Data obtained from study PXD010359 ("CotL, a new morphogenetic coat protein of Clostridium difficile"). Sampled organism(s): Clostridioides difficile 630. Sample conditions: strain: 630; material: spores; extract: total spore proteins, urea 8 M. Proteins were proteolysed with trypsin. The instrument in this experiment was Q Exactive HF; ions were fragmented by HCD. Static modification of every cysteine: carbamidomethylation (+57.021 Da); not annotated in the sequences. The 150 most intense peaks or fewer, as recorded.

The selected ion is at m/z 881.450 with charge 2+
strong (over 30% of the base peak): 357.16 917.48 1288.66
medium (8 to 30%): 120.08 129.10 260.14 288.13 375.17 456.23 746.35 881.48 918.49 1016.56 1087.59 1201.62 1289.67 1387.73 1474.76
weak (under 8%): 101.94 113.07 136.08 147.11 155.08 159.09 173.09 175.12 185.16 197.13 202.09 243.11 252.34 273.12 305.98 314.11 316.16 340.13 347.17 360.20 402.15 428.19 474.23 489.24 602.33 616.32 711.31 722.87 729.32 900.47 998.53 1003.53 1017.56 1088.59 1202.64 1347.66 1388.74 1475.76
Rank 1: [Delta:H(2)C(2)]-NFSVSNAVPFAIEANR
Confidence in the match: high, 85%
Competing matches: anything else, very low, 15%
Modified residues: an acetaldehyde adduct on the N-terminus
Theoretical neutral mass: 1760.8846 Da
Intensity explained: 85%
Cleavages seen: 11 of 15
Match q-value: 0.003
Protein: Exosporium cysteine rich protein (CdeC, Q18AS2)
Protein positions: 121-136
Fragment matches:
175.12  y1 +R
360.20  y3 +AN
489.24  y4 +E
602.33  y5 +I
917.48  y8 +PFA
1016.56  y9 +V
1087.59  y10 +A
1201.62  y11 +N
1288.66  y12 +S
1387.73  y13 +V
1474.76  y14 +S
288.13  b2 +[Delta:H(2)C(2)]-NF
375.17  b3 +S
474.23  b4 +V
746.35  b7 +SNA
357.16  b3-H2O
456.23  b4-H2O
729.32  b7-NH3
113.07  a1
260.14  a2
347.17  a3
197.13  internal VP
273.12  internal SNA
316.16  internal PFA
120.08  immonium F
918.49  y8 iso1
1017.56  y9 iso1
1088.59  y10 iso1
1289.67  y12 iso1
1388.74  y13 iso1
1475.76  y14 iso1